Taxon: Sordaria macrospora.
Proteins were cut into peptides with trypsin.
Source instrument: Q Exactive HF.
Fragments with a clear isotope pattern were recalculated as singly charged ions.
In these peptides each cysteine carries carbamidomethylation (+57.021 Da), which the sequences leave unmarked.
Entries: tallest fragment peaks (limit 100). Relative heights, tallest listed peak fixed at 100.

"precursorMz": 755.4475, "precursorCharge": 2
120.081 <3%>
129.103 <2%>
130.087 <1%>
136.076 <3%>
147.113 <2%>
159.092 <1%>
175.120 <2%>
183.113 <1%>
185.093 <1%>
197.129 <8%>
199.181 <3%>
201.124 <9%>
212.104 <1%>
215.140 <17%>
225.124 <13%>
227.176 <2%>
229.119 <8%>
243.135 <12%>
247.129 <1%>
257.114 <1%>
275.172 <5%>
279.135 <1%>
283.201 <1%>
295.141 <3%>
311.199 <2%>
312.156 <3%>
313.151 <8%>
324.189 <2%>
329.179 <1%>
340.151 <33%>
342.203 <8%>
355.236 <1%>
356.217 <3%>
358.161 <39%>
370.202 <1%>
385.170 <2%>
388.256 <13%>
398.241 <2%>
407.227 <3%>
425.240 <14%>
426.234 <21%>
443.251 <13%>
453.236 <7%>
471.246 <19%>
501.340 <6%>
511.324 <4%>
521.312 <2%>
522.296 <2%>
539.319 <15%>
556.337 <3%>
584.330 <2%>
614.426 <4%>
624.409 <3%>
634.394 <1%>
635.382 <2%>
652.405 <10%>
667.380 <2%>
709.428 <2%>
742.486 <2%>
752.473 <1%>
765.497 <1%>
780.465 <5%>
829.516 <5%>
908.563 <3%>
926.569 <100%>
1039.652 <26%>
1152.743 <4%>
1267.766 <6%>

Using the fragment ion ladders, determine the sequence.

A precursor at m/z 755.4475 with charge 2+ means a neutral mass of 1508.880 Da.

y ladder (C-terminus first), start = water + proton (19.018):
y1 147.113: +128.095 = K
y 275.172: +128.059 = a gap that fits Q, or A + G (order open)
y 388.256: +113.084 = L/I
y 501.340: +113.084 = L/I
y 614.426: +113.086 = L/I
y 742.486: +128.060 = Q
y 829.516: +87.030 = S
y 926.569: +97.053 = P
y 1039.652: +113.083 = L/I
y 1152.743: +113.091 = L/I
y 1267.766: +115.023 = D
How far from the last y ion to MH+? 242.12 = a gap that fits E + L/I, or K + N (order open)

b series (read from the N-terminus; start 1.007, a proton):
b2 243.135: +242.128 = a gap that fits E + L/I, or K + N (order open)
b3 358.161: +115.026 = D
b4 471.246: +113.085 = L/I
b5 584.330: +113.084 = L/I

Partial sequence: {242.128}DLLPSQLLL{128.059}K. Leu and Ile weigh the same, so both are written L.

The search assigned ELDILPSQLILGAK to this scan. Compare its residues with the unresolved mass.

EL accounts for the 242.128 gap (calc. 242.127).
GA accounts for the 128.059 gap (calc. 128.059).
Total: 1508.881 Da calculated, 1508.880 Da from the precursor.

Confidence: 0.99
Ion assignments:
m/z 129.103: y1-H2O
m/z 130.087: y1-NH3
m/z 147.113: y1
m/z 185.093: internal-PS
m/z 199.181: internal-IL-CO
m/z 201.124: y2-NH3
m/z 215.140: a2
m/z 225.124: b2-H2O
m/z 227.176: internal-IL
m/z 229.119: internal-LD
m/z 243.135: b2
m/z 275.172: y3
m/z 295.141: internal-PSQ-H2O
m/z 313.151: internal-PSQ
m/z 340.151: b3-H2O
m/z 342.203: internal-LDI
m/z 355.236: internal-QLI
m/z 358.161: b3
m/z 388.256: y4
m/z 426.234: internal-LPSQ
m/z 443.251: a4
m/z 453.236: b4-H2O
m/z 471.246: b4
m/z 501.340: y5
m/z 511.324: y10-H2O 2+
m/z 539.319: internal-PSQLI
m/z 556.337: a5
m/z 584.330: b5
m/z 614.426: y6
m/z 652.405: internal-PSQLIL
m/z 742.486: y7
m/z 829.516: y8
m/z 908.563: y9-H2O
m/z 926.569: y9
m/z 1039.652: y10
m/z 1152.743: y11
m/z 1267.766: y12